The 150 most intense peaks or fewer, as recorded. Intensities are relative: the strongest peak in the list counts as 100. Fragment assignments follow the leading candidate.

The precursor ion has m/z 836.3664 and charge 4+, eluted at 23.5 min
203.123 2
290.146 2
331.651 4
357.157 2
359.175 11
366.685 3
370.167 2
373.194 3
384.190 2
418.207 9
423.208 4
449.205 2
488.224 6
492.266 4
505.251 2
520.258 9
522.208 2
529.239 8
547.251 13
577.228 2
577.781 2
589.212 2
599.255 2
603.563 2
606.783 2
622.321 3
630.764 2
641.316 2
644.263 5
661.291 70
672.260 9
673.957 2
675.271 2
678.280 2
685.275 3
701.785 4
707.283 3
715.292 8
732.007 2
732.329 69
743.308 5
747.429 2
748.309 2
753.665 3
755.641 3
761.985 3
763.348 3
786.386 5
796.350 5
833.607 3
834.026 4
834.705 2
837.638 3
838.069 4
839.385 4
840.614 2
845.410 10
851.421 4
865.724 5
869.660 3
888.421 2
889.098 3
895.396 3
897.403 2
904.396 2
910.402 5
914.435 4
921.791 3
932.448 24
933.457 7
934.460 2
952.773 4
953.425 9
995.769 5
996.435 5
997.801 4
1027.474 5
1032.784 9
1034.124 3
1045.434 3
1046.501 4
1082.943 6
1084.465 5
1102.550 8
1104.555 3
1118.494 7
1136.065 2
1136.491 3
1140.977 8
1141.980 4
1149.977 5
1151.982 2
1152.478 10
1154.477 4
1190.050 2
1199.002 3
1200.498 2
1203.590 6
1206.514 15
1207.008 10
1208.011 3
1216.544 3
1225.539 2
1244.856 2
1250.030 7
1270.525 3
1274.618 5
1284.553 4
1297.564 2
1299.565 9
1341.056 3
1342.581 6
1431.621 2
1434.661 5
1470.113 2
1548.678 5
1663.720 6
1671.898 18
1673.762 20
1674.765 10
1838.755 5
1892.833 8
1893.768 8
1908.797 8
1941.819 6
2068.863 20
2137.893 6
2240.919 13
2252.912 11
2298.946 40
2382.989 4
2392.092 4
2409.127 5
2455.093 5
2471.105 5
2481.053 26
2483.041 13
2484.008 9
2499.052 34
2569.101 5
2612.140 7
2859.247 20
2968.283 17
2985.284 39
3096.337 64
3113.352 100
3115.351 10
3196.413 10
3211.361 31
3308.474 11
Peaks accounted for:
mz,ion
290.146,y2
357.157,b3-H2O
418.207,y3
423.208,y7++
529.239,y4-H2O
547.251,y4
644.263,y5-NH3
661.291,y5
715.292,y6-NH3
732.329,y6
845.410,y7
914.435,y8-H2O
932.448,y8
933.457,y8 isotope
934.460,y8 2nd isotope
1032.784,y26+++
1102.550,y10
1136.065,y20++
1203.590,y11
1274.618,y12
1297.564,b22-NH3++
1434.661,y13
1548.678,y26++
1908.797,b15
2240.919,b18
2481.053,b21-NH3
2968.283,y25
3096.337,y26
Rank 1: M(ox)VQEQ(-nh3)C(cam)C(cam)HSQLEELHC(cam)ATGISLANEQDR
Chance of being right: 0.10
Alternative assignments: M(ox)VQ(-nh3)EQC(cam)C(cam)HSQLEELHC(cam)ATGISLANEQDR (prob. 0.10); M(ox)VQEQC(cam)C(cam)HSQ(-nh3)LEELHC(cam)ATGISLANEQDR (prob. 0.10)
Precursor neutral mass: 3341.436 Da

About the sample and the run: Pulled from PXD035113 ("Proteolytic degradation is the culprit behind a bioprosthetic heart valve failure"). Species sampled: Homo sapiens. The enzyme used for digestion was trypsin. The instrument was maXis.